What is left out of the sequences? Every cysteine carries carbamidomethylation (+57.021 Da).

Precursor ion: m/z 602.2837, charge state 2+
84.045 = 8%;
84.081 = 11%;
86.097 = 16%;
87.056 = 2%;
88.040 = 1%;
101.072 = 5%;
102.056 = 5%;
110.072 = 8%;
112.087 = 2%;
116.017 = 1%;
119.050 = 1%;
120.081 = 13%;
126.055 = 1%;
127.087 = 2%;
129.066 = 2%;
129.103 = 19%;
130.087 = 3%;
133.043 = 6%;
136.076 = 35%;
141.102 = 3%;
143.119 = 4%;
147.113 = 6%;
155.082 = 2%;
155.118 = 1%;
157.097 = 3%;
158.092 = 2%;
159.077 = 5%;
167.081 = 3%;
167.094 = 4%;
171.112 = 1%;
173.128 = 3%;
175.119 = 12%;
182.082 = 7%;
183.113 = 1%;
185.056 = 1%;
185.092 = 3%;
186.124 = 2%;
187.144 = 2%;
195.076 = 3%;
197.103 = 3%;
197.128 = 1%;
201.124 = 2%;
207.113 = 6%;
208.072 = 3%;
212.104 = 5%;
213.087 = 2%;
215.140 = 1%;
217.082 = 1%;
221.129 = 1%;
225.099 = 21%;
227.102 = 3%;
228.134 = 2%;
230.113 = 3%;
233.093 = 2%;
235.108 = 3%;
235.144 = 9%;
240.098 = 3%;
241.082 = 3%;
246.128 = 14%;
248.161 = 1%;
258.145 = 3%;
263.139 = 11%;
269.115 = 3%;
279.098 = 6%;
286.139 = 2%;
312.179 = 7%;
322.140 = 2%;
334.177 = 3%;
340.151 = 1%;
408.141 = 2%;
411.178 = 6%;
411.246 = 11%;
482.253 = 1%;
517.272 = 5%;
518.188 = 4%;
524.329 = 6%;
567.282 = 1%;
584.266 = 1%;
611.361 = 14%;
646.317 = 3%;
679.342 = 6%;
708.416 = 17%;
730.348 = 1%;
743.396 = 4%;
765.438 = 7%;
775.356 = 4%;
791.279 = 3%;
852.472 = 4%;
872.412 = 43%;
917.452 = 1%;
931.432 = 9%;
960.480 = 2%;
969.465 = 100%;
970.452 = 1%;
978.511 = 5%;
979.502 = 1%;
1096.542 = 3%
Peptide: FSPPEETGPSR
ID confidence: 99%
Close rivals: none in contention
Modifications: none; Matched intensity: 34%; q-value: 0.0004; Protein match: Transport and Golgi organization protein 1 homolog (Mia3, Q8BI84); Residues: 609-619; Protein's organism: Mus musculus; Order not fixed by the main ion series: F1-S2, T7-S10
Peak identities:
84.045,E-H2O immonium
102.056,E immonium
112.087,R-NH3 immonium
120.081,F immonium
158.092,y1-NH3
175.119,y1
207.113,a2
235.108,b2
517.272,y5
646.317,y6
775.356,y7
872.412,y8
969.465,y9

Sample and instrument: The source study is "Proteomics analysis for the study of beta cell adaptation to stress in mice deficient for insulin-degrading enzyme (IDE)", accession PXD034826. The sample derives from Mus musculus. Recorded for this sample: strain: NOD; material: pancreatic islets. The sample was digested using trypsin. Source instrument: timsTOF. The software merged each recognised isotope cluster into one peak at charge 1.